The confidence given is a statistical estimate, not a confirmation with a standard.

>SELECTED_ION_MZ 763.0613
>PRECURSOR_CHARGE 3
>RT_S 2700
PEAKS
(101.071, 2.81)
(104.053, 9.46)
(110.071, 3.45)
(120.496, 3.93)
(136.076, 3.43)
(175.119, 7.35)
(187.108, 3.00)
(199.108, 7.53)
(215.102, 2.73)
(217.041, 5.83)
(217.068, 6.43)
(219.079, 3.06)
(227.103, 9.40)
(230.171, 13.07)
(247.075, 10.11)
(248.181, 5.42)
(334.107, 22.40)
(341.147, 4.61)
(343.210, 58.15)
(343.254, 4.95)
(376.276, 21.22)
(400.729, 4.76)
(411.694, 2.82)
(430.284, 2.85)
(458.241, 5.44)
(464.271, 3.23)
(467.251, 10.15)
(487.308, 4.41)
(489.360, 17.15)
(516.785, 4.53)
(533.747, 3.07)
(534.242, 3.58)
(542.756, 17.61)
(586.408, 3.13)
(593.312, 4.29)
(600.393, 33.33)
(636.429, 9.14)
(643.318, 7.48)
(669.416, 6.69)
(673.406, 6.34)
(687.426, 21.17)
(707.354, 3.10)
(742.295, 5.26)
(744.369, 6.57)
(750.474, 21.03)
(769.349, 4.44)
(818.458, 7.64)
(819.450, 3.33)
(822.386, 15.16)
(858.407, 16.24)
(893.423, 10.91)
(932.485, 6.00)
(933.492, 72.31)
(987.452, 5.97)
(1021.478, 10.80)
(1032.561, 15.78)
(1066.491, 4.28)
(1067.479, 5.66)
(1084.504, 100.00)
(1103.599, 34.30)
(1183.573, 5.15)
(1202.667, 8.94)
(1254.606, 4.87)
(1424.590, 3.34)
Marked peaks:
  376.276 y1
  750.474 y4
  489.360 y2
  822.386 b5
  230.171 tag ion
  893.423 b6
  1021.478 b7
  636.429 y3
  593.312 b3
  464.271 b2
  707.354 b4
  101.071 immonium Q
Sequences that fit:
1. [TMT6plex]-SFENDAQSSDNINFLK[TMT6plex] 99%
Modifications: a TMT 6/10/11-plex tag on the N-terminus and a TMT 6/10/11-plex tag on K16 | Molecular formula: C94[13C]8H157N23[15N]2O34 | Calculated monoisotopic mass: 2286.1534 Da | Precursor mass error: +3.8 ppm | Protein: Phosphatidylinositol 3,4,5-trisphosphate 5-phosphatase 2 (Inppl1, Q9WVR3) | Location: 781-796 | Order taken from the database: S1-F2, S8-I12
Likely interfering peptide: [TMT6plex]-LSGISMDVAVPENTGQDPAR [z=3] - y1 175.119, y3 343.210, b2 430.284, b3 487.308, b4 600.393, y6 643.318, b5 687.426, y7 744.369, y8 858.407, b7 933.492, y9 987.452, b8 1032.561, y10 1084.504, b9 1103.599, y11 1183.573, b10 1202.667, y12 1254.606

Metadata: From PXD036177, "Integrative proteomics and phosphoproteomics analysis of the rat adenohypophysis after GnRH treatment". Organism of origin: Rattus norvegicus. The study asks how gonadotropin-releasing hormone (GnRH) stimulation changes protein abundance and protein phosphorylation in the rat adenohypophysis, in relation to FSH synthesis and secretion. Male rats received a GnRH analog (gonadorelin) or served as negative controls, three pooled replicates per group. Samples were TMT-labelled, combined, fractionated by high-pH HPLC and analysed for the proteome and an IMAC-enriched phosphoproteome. Sample details: material: adenohypophysis; multiplexed conditions: negative control and GnRH (gonadorelin) treated. Protease for the digest: trypsin. Fragmentation was carried out by HCD, with Q Exactive HF as the instrument.